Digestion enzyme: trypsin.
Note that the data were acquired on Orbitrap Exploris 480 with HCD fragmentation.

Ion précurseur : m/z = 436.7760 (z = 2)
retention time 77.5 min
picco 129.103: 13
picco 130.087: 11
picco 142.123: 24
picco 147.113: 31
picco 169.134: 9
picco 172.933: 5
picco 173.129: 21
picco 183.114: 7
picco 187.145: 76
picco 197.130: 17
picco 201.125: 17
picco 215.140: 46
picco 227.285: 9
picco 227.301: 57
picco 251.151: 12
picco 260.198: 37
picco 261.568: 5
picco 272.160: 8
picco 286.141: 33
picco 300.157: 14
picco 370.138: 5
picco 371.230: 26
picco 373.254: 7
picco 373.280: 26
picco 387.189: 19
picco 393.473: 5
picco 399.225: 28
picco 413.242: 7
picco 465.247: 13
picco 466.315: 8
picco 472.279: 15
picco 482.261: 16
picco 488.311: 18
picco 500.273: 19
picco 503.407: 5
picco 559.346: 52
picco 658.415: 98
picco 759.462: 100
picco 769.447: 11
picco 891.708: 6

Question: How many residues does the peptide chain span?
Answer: Peptide length = 8 residues.

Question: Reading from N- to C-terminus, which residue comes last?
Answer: Lysine, written K.

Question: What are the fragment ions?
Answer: 147.113 y1+ | 260.198 y2+ | 373.280 y3+ | 488.311 y4+ | 559.346 y5+ | 658.415 y6+ | 759.462 y7+ | 215.140 b2+ | 500.273 b5+ | 129.103 y1-H2O+ | 130.087 y1-NH3+ | 371.230 y7-H2O++ | 197.130 b2-H2O+ | 482.261 b5-H2O+ | 187.145 a2+ | 472.279 a5+ | 173.129 TV-CO internal | 183.114 TV-H2O internal | 201.125 TV internal | 272.160 TVA internal | 286.141 VAD internal | 300.157 ADI internal | 387.189 TVAD internal | 399.225 VADI internal | 413.242 ADII internal

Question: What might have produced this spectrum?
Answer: ITVADIIK
Reliability: very high